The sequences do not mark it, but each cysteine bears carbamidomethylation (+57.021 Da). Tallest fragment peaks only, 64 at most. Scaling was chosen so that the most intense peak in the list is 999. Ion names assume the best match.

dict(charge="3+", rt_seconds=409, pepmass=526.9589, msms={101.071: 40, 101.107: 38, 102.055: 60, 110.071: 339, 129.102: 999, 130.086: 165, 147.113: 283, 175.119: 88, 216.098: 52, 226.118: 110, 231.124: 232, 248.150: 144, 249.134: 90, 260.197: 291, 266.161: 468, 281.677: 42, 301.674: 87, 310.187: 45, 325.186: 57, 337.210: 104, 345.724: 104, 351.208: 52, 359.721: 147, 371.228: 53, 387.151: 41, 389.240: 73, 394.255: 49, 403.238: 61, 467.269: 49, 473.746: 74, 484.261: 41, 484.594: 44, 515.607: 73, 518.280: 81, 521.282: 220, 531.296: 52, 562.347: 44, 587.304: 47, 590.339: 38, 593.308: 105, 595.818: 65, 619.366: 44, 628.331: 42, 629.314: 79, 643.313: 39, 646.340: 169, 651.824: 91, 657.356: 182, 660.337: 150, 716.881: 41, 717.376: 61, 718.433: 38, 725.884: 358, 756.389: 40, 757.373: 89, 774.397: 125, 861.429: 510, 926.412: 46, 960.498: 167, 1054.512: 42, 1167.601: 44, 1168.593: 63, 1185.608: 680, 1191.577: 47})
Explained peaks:
101.071  imm(Q)
101.107  a1
102.055  imm(E)
110.071  imm(H)
129.102  y1-H2O
130.086  y1-NH3
147.113  y1
216.098  int. SQ
226.118  int. PQ
248.150  b2-H2O
249.134  b2-NH3
260.197  y2
266.161  b2
301.674  b5-NH3²⁺
310.187  b5²⁺
325.186  int. PQV
351.208  b6-NH3²⁺
359.721  b6²⁺
371.228  y3-H2O
387.151  int. QEE
389.240  y3
394.255  b3
403.238  b7²⁺
467.269  b8²⁺
484.261  y12³⁺
484.594  y12³⁺ isotope
518.280  y4
521.282  precursor-NH3³⁺
531.296  b9²⁺
587.304  b10-NH3²⁺
593.308  y10²⁺
595.818  b10²⁺
619.366  b5
628.331  y5-H2O
629.314  y5-NH3
646.340  y5
651.824  b11-NH3²⁺
657.356  y11²⁺
660.337  b11²⁺
716.881  b12²⁺
717.376  y12-NH3²⁺
718.433  b6
725.884  y12²⁺
756.389  y6-H2O
757.373  y6-NH3
774.397  y6
861.429  y7
960.498  y8
1167.601  y10-H2O
1168.593  y10-NH3
1185.608  y10
Peptide candidates: {"KHKPQVSQQEELK": "99%"}
Calculated monoisotopic mass: 1577.8526 Da
Mass error: +1.5 ppm
Share of listed intensity explained: 88%
Cleavages seen: 11 of 12
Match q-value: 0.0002
From protein: Ubiquinol-cytochrome c reductase complex assembly factor 6 (UQCC6, Q69YU5)
Location: 59-71
Precursor neutral mass: 1577.855 Da
Residues whose order the peaks leave open: P4-Q5

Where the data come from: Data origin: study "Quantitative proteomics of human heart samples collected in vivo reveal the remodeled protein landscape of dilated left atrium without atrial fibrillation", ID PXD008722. Material from Homo sapiens was analysed. Sample conditions: material: right atrium biopsy; clinical group: mitral valve regurgitation; fraction: 11. For digestion, trypsin was used. Instrument and fragmentation method: Q Exactive, HCD.